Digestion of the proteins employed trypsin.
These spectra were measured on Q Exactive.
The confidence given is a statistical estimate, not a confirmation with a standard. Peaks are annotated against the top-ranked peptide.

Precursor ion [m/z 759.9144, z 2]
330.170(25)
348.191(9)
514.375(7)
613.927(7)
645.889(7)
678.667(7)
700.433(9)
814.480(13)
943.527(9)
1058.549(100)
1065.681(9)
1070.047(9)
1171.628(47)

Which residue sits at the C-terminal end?
R, that is, arginine.

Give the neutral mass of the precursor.
A neutral mass of 1517.814 Da follows from (m/z − 1.00728) × 2.

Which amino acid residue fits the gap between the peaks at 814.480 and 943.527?
The separation is 129.047, consistent with glutamate (E) at residue mass 129.043.

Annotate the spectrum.
  348.19 b3
  514.38 y4
  700.43 y6
  814.48 y7
  943.53 y8
  1058.55 y9
  1171.63 y10

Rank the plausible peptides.
FSLIDENGELLIR
Conf.: 99%

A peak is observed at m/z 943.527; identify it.
Assignment for m/z 943.527: y8, i.e. the last 8 residues (ENGELLIR), charge 1+.

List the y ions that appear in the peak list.
y4, y6, y7, y8, y9 and y10.

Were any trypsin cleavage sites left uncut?
None present.

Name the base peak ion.
Peak at m/z 1058.549, assigned y9: the last 9 residues (DENGELLIR), charge 1+.